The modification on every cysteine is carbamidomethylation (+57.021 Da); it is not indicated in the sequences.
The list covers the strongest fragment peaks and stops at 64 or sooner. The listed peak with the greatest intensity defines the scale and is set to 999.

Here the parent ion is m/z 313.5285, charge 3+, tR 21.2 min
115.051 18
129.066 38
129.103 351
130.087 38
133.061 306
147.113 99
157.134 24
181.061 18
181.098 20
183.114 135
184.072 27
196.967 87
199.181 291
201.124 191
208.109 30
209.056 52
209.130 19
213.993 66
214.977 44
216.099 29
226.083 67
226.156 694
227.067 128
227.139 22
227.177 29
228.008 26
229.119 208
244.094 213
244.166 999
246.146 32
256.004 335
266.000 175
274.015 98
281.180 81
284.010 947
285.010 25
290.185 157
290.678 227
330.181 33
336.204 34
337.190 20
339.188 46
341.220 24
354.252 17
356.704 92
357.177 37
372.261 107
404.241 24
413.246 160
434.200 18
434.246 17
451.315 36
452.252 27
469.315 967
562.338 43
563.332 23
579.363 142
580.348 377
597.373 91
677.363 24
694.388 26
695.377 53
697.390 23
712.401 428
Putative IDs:
- LLDQPKPK, probability 99%
Calculated monoisotopic mass: 937.5597 Da | Share of listed intensity explained: 63% | Cleavages seen: 7 of 7 | Protein: FERM, ARHGEF and pleckstrin domain-containing protein 2 (FARP2, O94887) | Location: 322-329 | Species: Homo sapiens | Observed mass: 937.564 Da | Order not fixed by the main ion series: none
Interpreted peaks: 147.113 -> y1, 244.166 -> y2, 372.261 -> y3, 469.315 -> y4, 597.373 -> y5, 712.401 -> y6, 356.704 -> y6++, 413.246 -> y7++, 227.177 -> b2, 129.103 -> y1-H2O, 130.087 -> y1-NH3, 226.156 -> y2-H2O, 227.139 -> y2-NH3, 354.252 -> y3-H2O, 580.348 -> y5-NH3, 290.678 -> y5-NH3++, 694.388 -> y6-H2O, 695.377 -> y6-NH3, 404.241 -> y7-H2O++, 452.252 -> b4-H2O, 199.181 -> a2, 201.124 -> int. LD-CO, 216.099 -> int. DQ-CO, 229.119 -> int. LD, 244.094 -> int. DQ, 357.177 -> int. LDQ

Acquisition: Taxonomy: Homo sapiens. Enzymatic digestion was performed using trypsin. Acquired with HCD fragmentation.